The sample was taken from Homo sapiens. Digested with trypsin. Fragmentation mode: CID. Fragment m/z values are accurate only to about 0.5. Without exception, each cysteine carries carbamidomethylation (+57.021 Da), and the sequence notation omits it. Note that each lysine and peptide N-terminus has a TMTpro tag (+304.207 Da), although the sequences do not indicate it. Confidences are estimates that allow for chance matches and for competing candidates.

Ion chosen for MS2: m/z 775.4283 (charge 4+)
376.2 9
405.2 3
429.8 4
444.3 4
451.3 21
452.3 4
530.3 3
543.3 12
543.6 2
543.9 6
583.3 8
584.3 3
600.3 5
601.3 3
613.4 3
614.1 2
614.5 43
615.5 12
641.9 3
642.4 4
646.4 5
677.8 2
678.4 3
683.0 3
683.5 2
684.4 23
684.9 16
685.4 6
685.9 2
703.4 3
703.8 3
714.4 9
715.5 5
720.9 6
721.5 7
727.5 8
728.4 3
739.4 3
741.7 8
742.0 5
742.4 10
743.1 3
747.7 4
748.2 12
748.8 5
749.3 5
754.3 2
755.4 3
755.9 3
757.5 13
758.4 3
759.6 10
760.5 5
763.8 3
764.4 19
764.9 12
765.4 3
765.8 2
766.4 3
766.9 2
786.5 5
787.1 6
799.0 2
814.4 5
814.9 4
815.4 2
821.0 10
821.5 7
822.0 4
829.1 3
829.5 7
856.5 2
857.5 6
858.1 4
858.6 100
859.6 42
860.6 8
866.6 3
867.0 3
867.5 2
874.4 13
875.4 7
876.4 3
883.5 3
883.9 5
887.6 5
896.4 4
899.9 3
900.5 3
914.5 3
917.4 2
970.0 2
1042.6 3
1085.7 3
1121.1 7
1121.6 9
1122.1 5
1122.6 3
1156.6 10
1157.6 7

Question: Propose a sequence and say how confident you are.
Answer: ILDIVPPTFSALCPANPTCIYK
Probability correct: 99%
Competing matches: none in contention

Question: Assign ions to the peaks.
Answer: [(451.3, "y1"), (614.5, "y2"), (727.5, "y3"), (887.6, "y4"), (1085.7, "y6"), (543.3, "y6^2"), (684.4, "y9^2"), (764.4, "y10^2"), (821.0, "y11^2"), (759.6, "b4"), (858.6, "b5"), (452.3, "y1 isotope"), (615.5, "y2 isotope"), (728.4, "y3 isotope"), (760.5, "b4 isotope"), (859.6, "b5 isotope")]

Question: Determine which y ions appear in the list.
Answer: y1, y2, y3, y4, y6, y9, y10 and y11.